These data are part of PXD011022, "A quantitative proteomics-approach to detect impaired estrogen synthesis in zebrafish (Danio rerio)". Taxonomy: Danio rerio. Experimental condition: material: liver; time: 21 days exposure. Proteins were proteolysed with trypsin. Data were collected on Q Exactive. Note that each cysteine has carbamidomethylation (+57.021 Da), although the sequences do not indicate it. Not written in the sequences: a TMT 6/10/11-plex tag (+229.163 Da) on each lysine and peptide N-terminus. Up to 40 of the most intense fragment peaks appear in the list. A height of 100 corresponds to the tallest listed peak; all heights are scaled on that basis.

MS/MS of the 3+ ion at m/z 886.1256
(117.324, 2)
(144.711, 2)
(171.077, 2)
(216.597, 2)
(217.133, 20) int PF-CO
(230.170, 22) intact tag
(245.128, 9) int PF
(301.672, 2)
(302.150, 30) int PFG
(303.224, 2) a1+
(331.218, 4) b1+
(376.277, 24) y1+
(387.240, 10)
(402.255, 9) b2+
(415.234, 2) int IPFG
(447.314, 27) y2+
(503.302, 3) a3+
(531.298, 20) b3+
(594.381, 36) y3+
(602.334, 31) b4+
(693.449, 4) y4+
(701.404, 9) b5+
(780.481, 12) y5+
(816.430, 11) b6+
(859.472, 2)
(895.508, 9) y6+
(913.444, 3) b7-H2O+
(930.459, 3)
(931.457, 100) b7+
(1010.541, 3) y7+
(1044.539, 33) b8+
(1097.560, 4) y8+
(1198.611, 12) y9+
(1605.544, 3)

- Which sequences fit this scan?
    TAEAVDDIPFGITSDDSVFAK (confidence 99%)